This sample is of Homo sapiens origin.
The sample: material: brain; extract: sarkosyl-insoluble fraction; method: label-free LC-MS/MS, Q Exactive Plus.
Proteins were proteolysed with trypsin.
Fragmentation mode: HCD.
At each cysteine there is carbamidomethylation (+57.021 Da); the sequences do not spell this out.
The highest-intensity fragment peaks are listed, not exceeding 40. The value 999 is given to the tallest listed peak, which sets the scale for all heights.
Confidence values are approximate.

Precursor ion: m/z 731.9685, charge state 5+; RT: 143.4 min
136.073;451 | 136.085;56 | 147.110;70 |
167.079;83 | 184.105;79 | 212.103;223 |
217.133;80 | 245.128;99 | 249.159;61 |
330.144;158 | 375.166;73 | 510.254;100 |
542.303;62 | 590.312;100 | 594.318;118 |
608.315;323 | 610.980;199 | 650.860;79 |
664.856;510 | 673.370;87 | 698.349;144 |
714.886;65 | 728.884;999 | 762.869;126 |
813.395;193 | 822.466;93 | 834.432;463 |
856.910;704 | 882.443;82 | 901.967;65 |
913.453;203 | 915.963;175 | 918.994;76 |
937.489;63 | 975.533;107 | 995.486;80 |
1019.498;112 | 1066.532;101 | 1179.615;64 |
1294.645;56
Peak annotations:
  147.110 y_1 +K
  822.466 y_6
  937.489 y_7 +D
  1066.532 y_8 +E
  1179.615 y_9 +I
  590.312 y_9²⁺
  1294.645 y_10 +D
  698.349 y_11²⁺ +T
  762.869 y_12²⁺ +E
  813.395 y_13²⁺ +T
  856.910 y_14²⁺ +S
  913.453 y_15²⁺ +L
  542.303 b_5
  882.443 b_8 +PQD
  1019.498 b_9 +H
  510.254 b_9²⁺
  608.315 b_11²⁺ +PV
  664.856 b_12²⁺ +I
  728.884 b_13²⁺ +Q
  834.432 b_15²⁺ +PN
  915.963 b_16²⁺ +Y
  610.980 b_16³⁺
  212.103 int NP
  375.166 int PNY
  136.073 imm Y
Best candidate: LRSANPQDHPVIQPNYLSTETDIEDFRLCVK
Confidence: very strong
Modifications: only the fixed ones | Formula: C159H251N45O52S | Calculated monoisotopic mass: 3654.8100 Da | Explained intensity: 81% | Bond coverage: 18 of 30 | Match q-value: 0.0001 | Species: Homo sapiens | Order not fixed by the main ion series: L1-N5, P6-D8, P10-V11, P14-N15, F26-V30